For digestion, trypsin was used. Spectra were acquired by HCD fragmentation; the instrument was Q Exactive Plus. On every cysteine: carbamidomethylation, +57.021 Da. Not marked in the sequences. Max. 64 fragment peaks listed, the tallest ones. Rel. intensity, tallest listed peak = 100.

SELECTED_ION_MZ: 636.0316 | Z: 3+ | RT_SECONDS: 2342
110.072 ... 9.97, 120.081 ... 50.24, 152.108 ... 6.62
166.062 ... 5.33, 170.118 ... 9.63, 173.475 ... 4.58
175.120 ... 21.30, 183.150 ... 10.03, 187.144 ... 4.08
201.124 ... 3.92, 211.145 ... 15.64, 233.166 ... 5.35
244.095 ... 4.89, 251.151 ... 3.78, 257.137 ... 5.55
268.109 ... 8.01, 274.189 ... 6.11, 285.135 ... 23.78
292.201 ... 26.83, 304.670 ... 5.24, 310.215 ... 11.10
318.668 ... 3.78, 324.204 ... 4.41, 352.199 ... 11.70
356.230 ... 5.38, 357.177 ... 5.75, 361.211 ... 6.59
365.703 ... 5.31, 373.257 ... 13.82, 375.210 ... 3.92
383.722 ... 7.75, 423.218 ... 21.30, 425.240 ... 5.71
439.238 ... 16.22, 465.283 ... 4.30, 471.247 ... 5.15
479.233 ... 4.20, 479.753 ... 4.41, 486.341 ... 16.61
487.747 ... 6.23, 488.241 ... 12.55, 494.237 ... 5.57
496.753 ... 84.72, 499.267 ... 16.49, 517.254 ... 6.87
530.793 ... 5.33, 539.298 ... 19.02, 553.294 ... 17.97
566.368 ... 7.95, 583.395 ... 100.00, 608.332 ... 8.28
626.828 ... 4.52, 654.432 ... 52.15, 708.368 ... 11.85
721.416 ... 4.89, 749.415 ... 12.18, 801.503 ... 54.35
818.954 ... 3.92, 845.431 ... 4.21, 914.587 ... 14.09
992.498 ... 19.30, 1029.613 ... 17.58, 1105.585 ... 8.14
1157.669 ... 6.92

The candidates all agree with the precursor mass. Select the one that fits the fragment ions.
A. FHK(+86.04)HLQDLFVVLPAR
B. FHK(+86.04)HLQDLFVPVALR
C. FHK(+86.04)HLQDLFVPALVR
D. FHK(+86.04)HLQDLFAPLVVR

D - FHK(+86.04)HLQDLFAPLVVR. In terms of matched b and y ions, the counts are 17 for A, 17 for B, 18 for C and 22 for D.

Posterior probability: 0.90
Marked peaks: 175.120 y1 +R, 274.189 y2 +V, 373.257 y3 +V, 486.341 y4 +L, 583.395 y5 +P, 292.201 y5^2+, 654.432 y6 +A, 801.503 y7 +F, 914.587 y8 +L, 1029.613 y9 +D, 1157.669 y10 +Q, 285.135 b2 +FH, 499.267 b3 +K(+86.04), 318.668 b4^2+ +H, 749.415 b5 +L, 375.210 b5^2+, 439.238 b6^2+ +Q, 992.498 b7 +D, 496.753 b7^2+, 1105.585 b8 +L, 553.294 b8^2+, 626.828 b9^2+ +F, 356.230 y3-NH3, 566.368 y5-NH3, 487.747 b7-H2O^2+, 488.241 b7-NH3^2+, 257.137 a2, 721.416 a5, 183.150 PL-CO internal, 211.145 PL internal, 244.095 QD internal, 251.151 HL internal, 310.215 PLV internal, 324.204 HK(+86.04)-CO internal, 352.199 HK(+86.04) internal, 357.177 LQD internal, 465.283 K(+86.04)HL internal, 494.237 HLQD internal, 110.072 H immonium, 120.081 F immonium